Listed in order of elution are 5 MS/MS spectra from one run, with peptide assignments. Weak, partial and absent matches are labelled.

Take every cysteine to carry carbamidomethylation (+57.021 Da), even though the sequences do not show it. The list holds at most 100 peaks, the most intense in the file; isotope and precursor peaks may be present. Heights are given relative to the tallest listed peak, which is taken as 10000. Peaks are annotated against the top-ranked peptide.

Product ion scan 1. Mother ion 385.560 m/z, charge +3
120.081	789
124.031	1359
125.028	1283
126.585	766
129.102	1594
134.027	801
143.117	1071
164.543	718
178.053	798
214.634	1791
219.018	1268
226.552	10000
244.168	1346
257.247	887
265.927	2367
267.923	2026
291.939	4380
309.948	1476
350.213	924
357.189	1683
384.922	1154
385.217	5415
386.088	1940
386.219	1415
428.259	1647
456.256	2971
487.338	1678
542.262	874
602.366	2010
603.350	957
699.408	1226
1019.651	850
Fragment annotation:
y4	487.338
y4^2	244.168
y5 +D	602.366
y6 +P	699.408
y6^2	350.213
b3 +ARE	357.189
b4 +V	456.256
y1-H2O	129.102
Suggested sequence: AREVPDAIRK (prob. 90%)
Mods: none | Calculated mass: 1153.6568 Da

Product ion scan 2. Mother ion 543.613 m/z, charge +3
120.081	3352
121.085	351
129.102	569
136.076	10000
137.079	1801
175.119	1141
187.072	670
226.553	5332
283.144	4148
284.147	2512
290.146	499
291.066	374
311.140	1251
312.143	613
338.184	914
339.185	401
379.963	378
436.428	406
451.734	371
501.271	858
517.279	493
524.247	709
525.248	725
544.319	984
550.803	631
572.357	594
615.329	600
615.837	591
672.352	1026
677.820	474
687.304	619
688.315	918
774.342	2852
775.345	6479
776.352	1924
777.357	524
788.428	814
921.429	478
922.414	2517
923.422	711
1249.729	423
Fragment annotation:
y1 +R	175.119
y2 +D	290.146
y7^2	451.734
y8^2 +V	501.271
y9^2 +V	550.803
y10^2 +E	615.329
y11^2 +N	672.352
b2 +EG	187.072
Suggested sequence: EGVNEVVLVERDDR (prob. 90%)
Mods: none | Calculated mass: 1627.8166 Da

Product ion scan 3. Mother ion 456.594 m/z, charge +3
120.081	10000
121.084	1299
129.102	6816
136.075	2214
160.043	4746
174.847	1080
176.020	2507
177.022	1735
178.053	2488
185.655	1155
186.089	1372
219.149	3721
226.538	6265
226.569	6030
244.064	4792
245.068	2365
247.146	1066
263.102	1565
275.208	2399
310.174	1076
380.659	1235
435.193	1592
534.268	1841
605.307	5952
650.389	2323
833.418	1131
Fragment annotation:
y2 +KK	275.208
y5 +DFL	650.389
b4	534.268
b5 +A	605.307
b7 +ID	833.418
y1-H2O	129.102
Imm-F	120.081
Imm-Y	136.075
Imm-F iso1	121.084
Suggested sequence: YRDVAIDFLKK (prob. 99%)
Mods: none | Calculated mass: 1366.7609 Da

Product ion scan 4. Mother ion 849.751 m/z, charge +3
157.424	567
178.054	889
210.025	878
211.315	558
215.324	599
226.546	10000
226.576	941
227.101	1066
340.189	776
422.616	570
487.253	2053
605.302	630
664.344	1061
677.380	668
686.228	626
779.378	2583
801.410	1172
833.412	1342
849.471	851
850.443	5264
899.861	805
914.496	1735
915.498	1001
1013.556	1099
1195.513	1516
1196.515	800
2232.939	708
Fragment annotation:
y5	487.253
y8 +SNI	801.410
y9 +I	914.496
y10 +V	1013.556
b10	1195.513
int(PEL)	340.189
y9 iso1	915.498
b10 iso1	1196.515
Suggested sequence: KYTCEGQDVNPELVISNIPDGAK (prob. 60%)

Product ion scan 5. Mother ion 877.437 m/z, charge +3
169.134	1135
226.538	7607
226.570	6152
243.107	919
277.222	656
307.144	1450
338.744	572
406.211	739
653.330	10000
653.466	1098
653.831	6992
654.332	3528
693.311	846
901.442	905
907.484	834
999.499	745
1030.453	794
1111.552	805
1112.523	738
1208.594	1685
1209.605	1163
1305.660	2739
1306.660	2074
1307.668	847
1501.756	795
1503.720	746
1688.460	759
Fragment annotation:
y2 +CK	307.144
y3 +V	406.211
y6 +SAE	693.311
y10	1111.552
y11 +P	1208.594
y12 +P	1305.660
y12^2	653.330
y14 +PV	1501.756
b3 +GAN	243.107
b11	1030.453
b12-NH3	1112.523
y12^2 iso1	653.831
y12^2 iso2	654.332
y11 iso1	1209.605
y12 iso1	1306.660
y12 iso2	1307.668
Suggested sequence: GANLAEMTNAGVPVPPGFTISAEVCK (prob. 90%)
Mods: only the fixed ones | Calculated mass: 2629.2880 Da

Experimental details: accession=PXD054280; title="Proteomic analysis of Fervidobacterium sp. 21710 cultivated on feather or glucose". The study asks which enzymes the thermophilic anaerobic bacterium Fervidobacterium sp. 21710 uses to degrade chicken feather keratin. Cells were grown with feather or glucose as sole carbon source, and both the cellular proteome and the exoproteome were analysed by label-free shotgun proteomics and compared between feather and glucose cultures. Conditions of this sample: organism: Fervidobacterium sp; strain: DSM 21710; genome: CP126500. The protein sample was treated with trypsin for digestion. The mass spectrometer was Orbitrap Exploris 480.